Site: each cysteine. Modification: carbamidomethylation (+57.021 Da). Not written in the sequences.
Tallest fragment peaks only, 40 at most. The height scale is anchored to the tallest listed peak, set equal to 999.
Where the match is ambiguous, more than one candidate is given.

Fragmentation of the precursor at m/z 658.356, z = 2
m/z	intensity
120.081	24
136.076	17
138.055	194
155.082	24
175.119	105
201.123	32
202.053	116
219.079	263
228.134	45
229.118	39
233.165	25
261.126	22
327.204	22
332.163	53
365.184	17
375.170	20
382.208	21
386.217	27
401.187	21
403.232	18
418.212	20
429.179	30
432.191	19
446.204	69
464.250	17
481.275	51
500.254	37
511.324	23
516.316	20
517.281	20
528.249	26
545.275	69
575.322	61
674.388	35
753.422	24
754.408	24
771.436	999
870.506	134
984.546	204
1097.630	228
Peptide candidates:
#1 AM[Oxidation]LNVPSALLDR | 99%
PTMs: oxidation on M2; Elemental formula: C56H98N16O18S; Calculated mass: 1314.6966 Da; Observed mass: 1314.697 Da
Matched peaks:
120.081	24	?
136.076	17	?
138.055	194	?
155.082	24	b2-CH4SO
175.119	105	y1
201.123	32	internal LD-CO
202.053	116	?
219.079	263	b2
228.134	45	internal LN
229.118	39	internal LD
233.165	25	?
261.126	22	internal M[Oxidation]L
327.204	22	internal LNV
332.163	53	b3
365.184	17	?
375.170	20	internal M[Oxidation]LN
382.208	21	b4-CH4SO
386.217	27	y7 2+
401.187	21	?
403.232	18	y3
418.212	20	a4
429.179	30	b4-NH3
432.191	19	?
446.204	69	b4
464.250	17	?
481.275	51	b5-CH4SO
500.254	37	?
511.324	23	?
516.316	20	y4
517.281	20	a5
528.249	26	b5-NH3
545.275	69	b5
575.322	61	?
674.388	35	y6
753.422	24	y7-H2O
754.408	24	y7-NH3
771.436	999	y7
870.506	134	y8
984.546	204	y9
1097.630	228	y10

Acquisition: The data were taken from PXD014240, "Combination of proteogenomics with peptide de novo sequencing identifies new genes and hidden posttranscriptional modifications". Taxonomy: Sordaria macrospora. Sample conditions: strain: R19027 (wild type); genotype: wild type; genome: PRJNA391581; material: mycelium; time: 7 days; medium: BMM liquid medium; method: trypsin digestion, pH 8. Cleavage enzyme: trypsin.